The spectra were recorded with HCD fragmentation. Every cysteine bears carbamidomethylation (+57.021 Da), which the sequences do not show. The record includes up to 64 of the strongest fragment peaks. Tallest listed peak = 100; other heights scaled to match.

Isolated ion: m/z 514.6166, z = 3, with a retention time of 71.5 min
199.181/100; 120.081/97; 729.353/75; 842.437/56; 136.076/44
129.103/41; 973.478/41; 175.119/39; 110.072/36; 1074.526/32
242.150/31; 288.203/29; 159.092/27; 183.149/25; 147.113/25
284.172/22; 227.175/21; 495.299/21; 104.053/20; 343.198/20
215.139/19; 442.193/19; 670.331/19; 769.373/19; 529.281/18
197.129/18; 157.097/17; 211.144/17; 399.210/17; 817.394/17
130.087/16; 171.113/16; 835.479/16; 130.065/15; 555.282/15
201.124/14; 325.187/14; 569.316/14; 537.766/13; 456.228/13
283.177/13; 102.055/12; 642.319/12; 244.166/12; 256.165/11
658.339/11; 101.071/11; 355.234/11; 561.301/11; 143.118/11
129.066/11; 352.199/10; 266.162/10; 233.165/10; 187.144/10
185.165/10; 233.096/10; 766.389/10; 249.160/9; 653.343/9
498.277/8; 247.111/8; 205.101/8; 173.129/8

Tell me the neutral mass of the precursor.
By the relation M = (m/z − 1.00728) × 3, M is 1540.828 Da.

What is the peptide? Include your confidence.
#1 LLGALTMLSETQHK [confident]

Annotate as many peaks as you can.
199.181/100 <a2+>; 120.081/97 <none>; 729.353/75 <y6+>; 842.437/56 <y7+>; 136.076/44 <none>
129.103/41 <y1-H2O+>; 973.478/41 <y8+>; 175.119/39 <none>; 110.072/36 <immonium H>; 1074.526/32 <y9+>
242.150/31 <internal-LGA>; 288.203/29 <none>; 159.092/27 <none>; 183.149/25 <none>; 147.113/25 <y1+>
284.172/22 <y2+>; 227.175/21 <b2+>; 495.299/21 <none>; 104.053/20 <immonium M>; 343.198/20 <internal-GALT>
215.139/19 <none>; 442.193/19 <none>; 670.331/19 <none>; 769.373/19 <none>; 529.281/18 <none>
197.129/18 <none>; 157.097/17 <none>; 211.144/17 <none>; 399.210/17 <none>; 817.394/17 <none>
130.087/16 <y1-NH3+>; 171.113/16 <none>; 835.479/16 <none>; 130.065/15 <none>; 555.282/15 <none>
201.124/14 <none>; 325.187/14 <none>; 569.316/14 <none>; 537.766/13 <y9++>; 456.228/13 <none>
283.177/13 <none>; 102.055/12 <immonium E>; 642.319/12 <y5+>; 244.166/12 <none>; 256.165/11 <none>
658.339/11 <y12++>; 101.071/11 <immonium Q>; 355.234/11 <b4+>; 561.301/11 <none>; 143.118/11 <none>
129.066/11 <none>; 352.199/10 <none>; 266.162/10 <y2-H2O+>; 233.165/10 <none>; 187.144/10 <none>
185.165/10 <none>; 233.096/10 <none>; 766.389/10 <none>; 249.160/9 <none>; 653.343/9 <none>
498.277/8 <none>; 247.111/8 <none>; 205.101/8 <none>; 173.129/8 <none>

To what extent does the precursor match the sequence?
The error is -0.2 ppm relative to the theoretical m/z of 514.6167.

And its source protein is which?
Gasdermin-D (GSDMD, P57764), residues 374 to 387.

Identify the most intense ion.
Ion a2+ is the peak at m/z 199.181: the first 2 residues (LL), charge 1+, minus CO.